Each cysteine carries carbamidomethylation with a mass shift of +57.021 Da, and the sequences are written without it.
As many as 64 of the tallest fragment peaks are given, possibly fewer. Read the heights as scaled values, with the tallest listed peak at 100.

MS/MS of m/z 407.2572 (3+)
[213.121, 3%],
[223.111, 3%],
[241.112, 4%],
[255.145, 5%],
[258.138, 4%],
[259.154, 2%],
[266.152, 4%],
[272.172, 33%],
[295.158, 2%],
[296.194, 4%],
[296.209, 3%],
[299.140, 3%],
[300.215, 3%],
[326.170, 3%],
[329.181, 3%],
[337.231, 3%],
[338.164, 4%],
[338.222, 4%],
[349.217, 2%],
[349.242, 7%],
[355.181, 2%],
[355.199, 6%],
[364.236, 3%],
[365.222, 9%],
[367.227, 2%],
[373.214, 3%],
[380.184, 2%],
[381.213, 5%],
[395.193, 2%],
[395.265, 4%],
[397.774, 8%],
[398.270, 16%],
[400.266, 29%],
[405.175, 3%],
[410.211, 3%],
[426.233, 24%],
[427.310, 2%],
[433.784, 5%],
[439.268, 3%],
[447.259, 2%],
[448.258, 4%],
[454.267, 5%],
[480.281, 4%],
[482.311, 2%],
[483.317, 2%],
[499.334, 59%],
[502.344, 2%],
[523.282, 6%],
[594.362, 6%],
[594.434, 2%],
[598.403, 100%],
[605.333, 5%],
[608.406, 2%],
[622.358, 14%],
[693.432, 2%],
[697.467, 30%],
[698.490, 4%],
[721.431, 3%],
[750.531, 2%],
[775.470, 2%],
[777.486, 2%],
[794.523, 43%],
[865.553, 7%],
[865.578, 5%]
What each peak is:
| m/z | ion |
|---|---|
| 272.172 | y2+ +PR |
| 400.266 | y3+ +K |
| 499.334 | y4+ +V |
| 598.403 | y5+ +V |
| 697.467 | y6+ +V |
| 349.242 | y6++ |
| 794.523 | y7+ +P |
| 865.553 | y8+ +A |
| 355.199 | b3+ +KEP |
| 426.233 | b4+ +A |
| 523.282 | b5+ +P |
| 622.358 | b6+ +V |
| 721.431 | b7+ +V |
| 255.145 | y2-NH3+ |
| 482.311 | y4-NH3+ |
| 777.486 | y7-NH3+ |
| 605.333 | b6-NH3+ |
| 594.362 | a6+ |
| 693.432 | a7+ |
| 266.152 | internal-PAP |
| 296.194 | internal-PVV |
| 395.193 | internal-EPAP |
| 395.265 | internal-PVVV |
ID: KEPAPVVVKPR 99%
PTMs: none
Calculated mass: 1218.7448 Da
Precursor mass error: +4.0 ppm
Cleavages seen: 7 of 10
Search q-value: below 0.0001
Taxon: Caulobacter vibrioides
Measured neutral mass: 1218.750 Da

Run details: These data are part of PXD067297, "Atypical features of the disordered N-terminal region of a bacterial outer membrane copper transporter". In terms of species, the sample is from Caulobacter vibrioides NA1000. The sample: strain: NA1000; medium: PYE. The digesting enzyme was trypsin. Recorded on timsTOF Pro.